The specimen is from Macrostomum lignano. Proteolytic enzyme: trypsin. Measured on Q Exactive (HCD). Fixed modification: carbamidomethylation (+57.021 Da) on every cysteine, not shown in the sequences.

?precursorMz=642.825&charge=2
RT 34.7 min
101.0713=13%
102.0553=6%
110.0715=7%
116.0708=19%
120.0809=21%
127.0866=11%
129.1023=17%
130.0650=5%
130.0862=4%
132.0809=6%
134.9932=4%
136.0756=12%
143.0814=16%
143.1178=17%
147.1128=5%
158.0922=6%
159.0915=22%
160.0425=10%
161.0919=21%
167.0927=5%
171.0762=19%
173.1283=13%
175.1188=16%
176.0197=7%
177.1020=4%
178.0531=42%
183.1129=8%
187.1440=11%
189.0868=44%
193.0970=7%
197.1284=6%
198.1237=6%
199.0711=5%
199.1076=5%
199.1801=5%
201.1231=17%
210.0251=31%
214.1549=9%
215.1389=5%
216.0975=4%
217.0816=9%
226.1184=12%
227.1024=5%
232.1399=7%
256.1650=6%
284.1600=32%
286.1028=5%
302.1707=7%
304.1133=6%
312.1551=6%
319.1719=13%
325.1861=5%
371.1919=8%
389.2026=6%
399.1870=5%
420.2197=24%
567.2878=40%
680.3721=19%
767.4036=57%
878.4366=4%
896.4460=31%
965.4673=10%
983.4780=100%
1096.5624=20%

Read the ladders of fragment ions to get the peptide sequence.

The 2+ precursor ion, m/z 642.825, has neutral mass 1283.635 Da.

y series, read from the C-terminus, beginning at water plus a proton (19.018):
y1 175.1188: +156.1010 = R
y2 232.1399: +57.0211 = G
y3 319.1719: +87.0320 = S
y4 420.2197: +101.0478 = T
y5 567.2878: +147.0681 = F
y6 680.3721: +113.0843 = L/I
y7 767.4036: +87.0315 = S
y8 896.4460: +129.0424 = E
y9 983.4780: +87.0320 = S
y10 1096.5624: +113.0844 = L/I
End of the y ladder to MH+: 188.08 = tentatively G + M, or S + T, order unknown

b ladder, starting at 1.007 for a proton, read from the N-terminus:
b2 189.0868: +188.0795 = tentatively G + M, or S + T, order unknown
b3 302.1707: +113.0839 = L/I
b4 389.2026: +87.0319 = S

So far the sequence reads [188.0795]LSESLFTSGR, with masses in place of the unread parts. L stands for leucine or isoleucine, which have the same mass.

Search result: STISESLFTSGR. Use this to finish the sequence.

188.0795 = ST (calculated 188.080)
Whole peptide: calculated 1283.636 Da, measured 1283.635.

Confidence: 0.99
Ions assigned: 175.1188 -> y1+; 232.1399 -> y2+; 319.1719 -> y3+; 420.2197 -> y4+; 567.2878 -> y5+; 680.3721 -> y6+; 767.4036 -> y7+; 896.4460 -> y8+; 983.4780 -> y9+; 1096.5624 -> y10+; 189.0868 -> b2+; 302.1707 -> b3+; 389.2026 -> b4+; 158.0922 -> y1-NH3+; 878.4366 -> y8-H2O+; 965.4673 -> y9-H2O+; 171.0762 -> b2-H2O+; 284.1600 -> b3-H2O+; 371.1919 -> b4-H2O+; 161.0919 -> a2+; 173.1283 -> internal-IS-CO; 183.1129 -> internal-IS-H2O; 187.1440 -> internal-TI-CO; 197.1284 -> internal-TI-H2O; 199.0711 -> internal-SE-H2O; 201.1231 -> internal-IS; 215.1389 -> internal-TI; 217.0816 -> internal-SE; 286.1028 -> internal-SES-H2O; 304.1133 -> internal-SES; 102.0553 -> immonium E; 120.0809 -> immonium F